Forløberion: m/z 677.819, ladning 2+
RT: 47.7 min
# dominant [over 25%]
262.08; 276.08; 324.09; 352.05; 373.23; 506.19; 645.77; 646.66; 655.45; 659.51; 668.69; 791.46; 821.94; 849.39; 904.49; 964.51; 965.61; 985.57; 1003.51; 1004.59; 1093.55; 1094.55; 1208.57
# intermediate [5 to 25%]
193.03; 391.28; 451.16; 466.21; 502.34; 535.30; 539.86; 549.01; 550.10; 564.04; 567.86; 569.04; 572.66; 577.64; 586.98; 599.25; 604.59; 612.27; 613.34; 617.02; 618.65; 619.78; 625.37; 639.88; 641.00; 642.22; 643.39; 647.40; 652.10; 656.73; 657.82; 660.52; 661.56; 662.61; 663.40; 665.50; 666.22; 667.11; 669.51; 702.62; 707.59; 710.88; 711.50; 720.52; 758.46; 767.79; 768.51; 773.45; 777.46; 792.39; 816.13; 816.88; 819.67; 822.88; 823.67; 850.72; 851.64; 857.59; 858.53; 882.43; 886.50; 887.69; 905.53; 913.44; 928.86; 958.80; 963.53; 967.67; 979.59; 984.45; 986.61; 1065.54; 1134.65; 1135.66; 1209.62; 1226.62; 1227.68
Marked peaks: 262.08 -> y2; 391.28 -> y3; 506.19 -> y4; 791.46 -> y6; 904.49 -> y7; 1003.51 -> y8; 502.34 -> y8++; 1134.65 -> y9; 567.86 -> y9++; 352.05 -> b2; 451.16 -> b3; 720.52 -> b5; 849.39 -> b6; 964.51 -> b7; 1093.55 -> b8; 1208.57 -> b9; 373.23 -> y3-H2O; 193.03 -> a1; 324.09 -> a2; 1065.54 -> a8; 668.69 -> p-H2O++; 792.39 -> y6 M+1; 905.53 -> y7 M+1; 965.61 -> b7 M+1; 1004.59 -> y8 M+1; 1094.55 -> b8 M+1; 1135.66 -> y9 M+1; 1209.62 -> b9 M+1
Possible identities:
1) (cam)-YMVIREDEDK (confidence 0.90)
PTMs: carbamidomethylation on the N-terminus
Elemental formula: C57H91N15O21S
Theoretical neutral mass: 1353.6235 Da
Bonds covered: 9 of 9
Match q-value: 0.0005
From protein: Small ribosomal subunit protein bS6 (rpsF, A6QE47)

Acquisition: Source organism: Staphylococcus aureus subsp. aureus str. Newman. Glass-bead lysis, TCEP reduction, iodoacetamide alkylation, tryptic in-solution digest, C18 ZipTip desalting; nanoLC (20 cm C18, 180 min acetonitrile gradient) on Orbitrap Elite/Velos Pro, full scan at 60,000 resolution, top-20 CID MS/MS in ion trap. Conditions of this sample: strain: Newman; material: cells; medium: chemically defined medium without methionine; treatment: methionine addition after methionine deprivation; dose: 10 mM methionine; time: 60 min after methionine addition; method: Orbitrap Elite, label-free. enzyme=trypsin. Fragmentation = CID. MS2 resolution: low (0.5 m/z tolerance).